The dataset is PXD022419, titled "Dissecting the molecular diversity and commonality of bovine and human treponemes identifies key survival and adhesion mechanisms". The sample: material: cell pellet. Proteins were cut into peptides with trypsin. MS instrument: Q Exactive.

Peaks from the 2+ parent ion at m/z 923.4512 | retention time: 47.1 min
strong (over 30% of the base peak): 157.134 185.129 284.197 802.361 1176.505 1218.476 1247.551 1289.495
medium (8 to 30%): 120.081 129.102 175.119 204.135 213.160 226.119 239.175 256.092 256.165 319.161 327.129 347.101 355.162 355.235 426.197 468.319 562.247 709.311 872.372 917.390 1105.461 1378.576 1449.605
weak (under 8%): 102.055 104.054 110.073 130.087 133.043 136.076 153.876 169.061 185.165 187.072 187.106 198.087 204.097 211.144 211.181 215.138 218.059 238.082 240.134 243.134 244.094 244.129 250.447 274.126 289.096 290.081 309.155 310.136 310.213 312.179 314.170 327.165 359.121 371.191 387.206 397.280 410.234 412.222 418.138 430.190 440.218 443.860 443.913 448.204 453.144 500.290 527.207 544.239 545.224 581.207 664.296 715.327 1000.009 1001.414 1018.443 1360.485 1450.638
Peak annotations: 175.12 = y1; 312.18 = y2; 715.33 = y6; 802.36 = y7; 917.39 = y8; 1018.44 = y9; 1105.46 = y10; 1176.51 = y11; 1247.55 = y12; 1378.58 = y13; 1449.61 = y14; 185.13 = b2; 284.20 = b3; 397.28 = b4; 468.32 = b5; 1001.41 = y9-17; 544.24 = y10-18^2+; 157.13 = a2; 185.17 = internal LV-28; 213.16 = internal LV; 387.21 = internal LAMA; 104.05 = imm(M); 110.07 = imm(H)
Likeliest peptide: ALVLAMAASTDSGMNTHR (confident)
Modifications: none
Precursor error: +0.3 ppm
Share of listed intensity explained: 49%
Bonds covered: 13 of 17
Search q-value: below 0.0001
Protein: Uridine phosphorylase (deoD, A0A0B7GV64)
Observed mass: 1844.888 Da